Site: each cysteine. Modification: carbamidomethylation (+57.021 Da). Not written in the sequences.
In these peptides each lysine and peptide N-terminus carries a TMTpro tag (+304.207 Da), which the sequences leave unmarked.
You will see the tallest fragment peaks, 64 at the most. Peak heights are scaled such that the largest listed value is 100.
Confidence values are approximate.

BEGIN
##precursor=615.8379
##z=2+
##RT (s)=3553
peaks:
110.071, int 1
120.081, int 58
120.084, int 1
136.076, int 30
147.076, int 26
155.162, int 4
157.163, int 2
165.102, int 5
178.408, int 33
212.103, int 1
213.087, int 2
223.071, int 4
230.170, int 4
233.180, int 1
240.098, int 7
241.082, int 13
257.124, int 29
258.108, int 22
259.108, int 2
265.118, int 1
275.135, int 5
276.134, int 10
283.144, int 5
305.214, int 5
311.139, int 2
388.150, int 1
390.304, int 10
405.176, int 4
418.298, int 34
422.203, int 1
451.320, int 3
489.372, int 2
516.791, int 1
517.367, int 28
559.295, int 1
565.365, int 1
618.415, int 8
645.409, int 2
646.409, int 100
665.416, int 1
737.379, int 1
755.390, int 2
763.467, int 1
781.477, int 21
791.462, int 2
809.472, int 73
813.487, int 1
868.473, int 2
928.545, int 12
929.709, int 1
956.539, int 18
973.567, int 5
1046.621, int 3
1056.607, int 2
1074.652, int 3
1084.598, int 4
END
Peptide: LVEYFQQ
Probability correct: 99%
Chemical formula: C52[13C]7H88N10[15N]2O16 | Error: -0.4 ppm | Backbone bonds with an ion: 6 of 6 | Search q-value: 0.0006
Explained peaks:
m/z 646.409: b3
m/z 809.472: b4
m/z 120.081: imm F
m/z 418.298: b1
m/z 136.076: imm Y
m/z 257.124: y2-H2O
m/z 517.367: b2
m/z 147.076: y1
m/z 258.108: y2-NH3
m/z 781.477: a4
m/z 956.539: b5
m/z 928.545: a5
m/z 390.304: a1
m/z 276.134: int(FQ)
m/z 618.415: a3
m/z 305.214: whole tag
m/z 275.135: y2
m/z 283.144: int(YF-CO)
m/z 405.176: y3-NH3
m/z 1084.598: b6
m/z 489.372: a2
m/z 311.139: int(YF)
m/z 791.462: b4-H2O
m/z 1056.607: a6
m/z 422.203: y3

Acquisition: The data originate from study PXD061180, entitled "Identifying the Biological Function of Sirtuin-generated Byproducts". The biological material was derived from Homo sapiens. Digestion protease: trypsin. Instrument: Orbitrap Fusion Lumos; fragmentation: HCD.